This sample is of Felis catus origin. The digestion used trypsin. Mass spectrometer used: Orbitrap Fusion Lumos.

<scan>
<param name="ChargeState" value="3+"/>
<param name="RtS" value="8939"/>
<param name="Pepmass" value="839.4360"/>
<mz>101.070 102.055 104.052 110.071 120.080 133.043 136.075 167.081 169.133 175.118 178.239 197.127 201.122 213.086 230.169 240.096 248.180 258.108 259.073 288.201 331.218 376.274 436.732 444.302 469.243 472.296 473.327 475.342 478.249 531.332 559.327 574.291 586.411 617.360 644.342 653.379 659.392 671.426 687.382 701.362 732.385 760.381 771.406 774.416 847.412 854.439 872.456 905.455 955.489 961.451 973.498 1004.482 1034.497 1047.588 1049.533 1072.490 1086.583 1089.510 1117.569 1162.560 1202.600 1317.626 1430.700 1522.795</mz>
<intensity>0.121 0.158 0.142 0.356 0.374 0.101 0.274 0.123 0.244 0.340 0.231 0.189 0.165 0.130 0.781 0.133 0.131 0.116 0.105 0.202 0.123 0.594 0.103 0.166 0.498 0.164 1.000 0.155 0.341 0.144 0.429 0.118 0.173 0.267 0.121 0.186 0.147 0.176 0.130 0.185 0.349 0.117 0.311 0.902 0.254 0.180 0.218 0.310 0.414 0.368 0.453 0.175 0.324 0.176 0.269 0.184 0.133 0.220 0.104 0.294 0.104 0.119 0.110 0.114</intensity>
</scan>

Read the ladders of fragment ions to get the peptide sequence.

Precursor m/z = 839.4360, charge = 3+, neutral mass = 2515.286 Da.

y series, read from the C-terminus, starting from water plus a proton (19.018):
y1 175.118: +156.100 = R
y2 288.201: +113.083 = L/I
y? 617.360: +329.159 = a gap that this step does not resolve
y? 732.385: +115.025 = D
y? 847.412: +115.027 = maybe D
y? 961.451: +114.039 = N
y? 1089.510: +128.059 = Q
y? 1202.600: +113.090 = L/I
y? 1317.626: +115.026 = D
y? 1430.700: +113.074 = L/I
End of the y ladder to MH+: 1085.59 = a gap that this step does not resolve

b ladder (N-terminus first), start = proton (1.007):
b2 472.296: +471.289 = a gap that fits E + L/I, after taking off the terminal +229.16 (order open)
b3 559.327: +87.031 = S
b5 771.406: +212.079 = a gap that fits D + P (order open)
b6 872.456: +101.050 = T
b7 973.498: +101.042 = T
b8 1086.583: +113.085 = L/I

From these steps alone: [gap 471.289]S[gap 212.079]TTLLDLQN[gap 115.027]D[gap 329.159]LR. I and L are not distinguished.

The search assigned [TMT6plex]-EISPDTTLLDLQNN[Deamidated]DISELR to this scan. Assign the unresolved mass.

[TMT6plex]-EI weighs 471.290, for the gap of 471.289.
PD weighs 212.080, for the gap of 212.079.
N[Deamidated] weighs 115.027, for the gap of 115.027.
ISE weighs 329.159, for the gap of 329.159.
Calculated mass 2515.286 Da; observed 2515.286 Da.

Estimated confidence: almost certain
Identified fragments:
mz,ion
101.07,imm Q
102.06,imm E
175.12,y1
230.17,tag ion
288.20,y2
331.22,a1
444.30,a2
472.30,b2
531.33,a3
559.33,b3
617.36,y5
732.39,y6
771.41,b5
847.41,y7
854.44,b6-H2O
872.46,b6
955.49,b7-H2O
961.45,y8
973.50,b7
1072.49,y9-NH3
1086.58,b8
1089.51,y9
1202.60,y10
1317.63,y11
1430.70,y12